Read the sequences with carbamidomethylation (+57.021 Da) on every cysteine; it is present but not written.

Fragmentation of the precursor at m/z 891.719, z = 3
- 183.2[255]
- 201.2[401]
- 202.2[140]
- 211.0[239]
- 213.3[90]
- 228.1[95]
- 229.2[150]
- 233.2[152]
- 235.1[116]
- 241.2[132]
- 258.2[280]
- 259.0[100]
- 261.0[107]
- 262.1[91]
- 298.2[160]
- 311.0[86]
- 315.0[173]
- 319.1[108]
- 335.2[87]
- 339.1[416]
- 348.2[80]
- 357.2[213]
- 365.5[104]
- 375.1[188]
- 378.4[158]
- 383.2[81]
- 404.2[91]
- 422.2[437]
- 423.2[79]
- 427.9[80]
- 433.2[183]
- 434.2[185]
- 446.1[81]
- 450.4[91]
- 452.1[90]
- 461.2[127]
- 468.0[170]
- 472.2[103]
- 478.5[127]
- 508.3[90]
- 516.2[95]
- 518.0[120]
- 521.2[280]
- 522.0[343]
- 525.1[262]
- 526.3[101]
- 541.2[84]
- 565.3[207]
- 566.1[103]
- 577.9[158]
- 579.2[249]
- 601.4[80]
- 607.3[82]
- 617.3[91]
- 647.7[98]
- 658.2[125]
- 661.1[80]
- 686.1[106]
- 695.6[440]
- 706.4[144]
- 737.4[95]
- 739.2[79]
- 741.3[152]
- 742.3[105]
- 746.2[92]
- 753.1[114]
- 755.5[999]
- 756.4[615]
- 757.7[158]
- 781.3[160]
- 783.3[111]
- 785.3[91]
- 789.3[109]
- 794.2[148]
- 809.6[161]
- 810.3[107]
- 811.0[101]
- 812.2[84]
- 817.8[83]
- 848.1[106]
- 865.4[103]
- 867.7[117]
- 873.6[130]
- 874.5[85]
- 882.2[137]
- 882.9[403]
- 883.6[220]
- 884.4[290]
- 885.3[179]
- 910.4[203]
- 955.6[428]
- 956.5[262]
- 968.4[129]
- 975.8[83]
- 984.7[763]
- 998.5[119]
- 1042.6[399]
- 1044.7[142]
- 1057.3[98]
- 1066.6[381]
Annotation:
y(3) +GMK	335.2
y(4) +S	422.2
y(5) +V	521.2
y(6) +H	658.2
y(7) +P	755.5
y(8) +E	884.4
y(9) +A	955.6
y(10) +S	1042.6
y(10)^2+	522.0
y(13)^2+ +PYS	695.6
y(14)^2+ +D	753.1
y(19)^2+	984.7
b(2) +EV	229.2
b(3) +Q	357.2
b(6) +EGY	706.4
b(8) +GF	910.4
b(3)-H2O	339.1
a(2)	201.2
y(4) M+1	423.2
y(7) M+1	756.4
y(8) M+1	885.3
y(9) M+1	956.5
Top hit: EVQEGYGFGSDDPYSSAEPHVSGMK, 99%
Chemical formula: C115H165N29O43S
Matched intensity: 42%
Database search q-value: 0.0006
Protein match: Transcription intermediary factor 1-beta (Trim28, Q62318)
Taxon: Mus musculus
Neutral mass: 2672.135 Da
Specificity: one end was not made by the enzyme
Residues whose order the peaks leave open: E1-V2, E4-Y6, G7-F8, G9-D11, P13-S15, G23-K25

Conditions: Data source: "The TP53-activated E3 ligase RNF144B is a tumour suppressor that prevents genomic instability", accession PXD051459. Sample: Mus musculus. Recorded for this sample: material: oncogene-expressing (E1A, HRas G12V) mouse embryonic fibroblasts; genotype: Rnf144b knockdown (shRNA); medium: DMEM with 10% FBS. Protease for the digest: trypsin. The mass spectrometer used was Orbitrap Eclipse, with HCD as the fragmentation method. Fragments were measured at unit resolution, so match them within 0.5 m/z.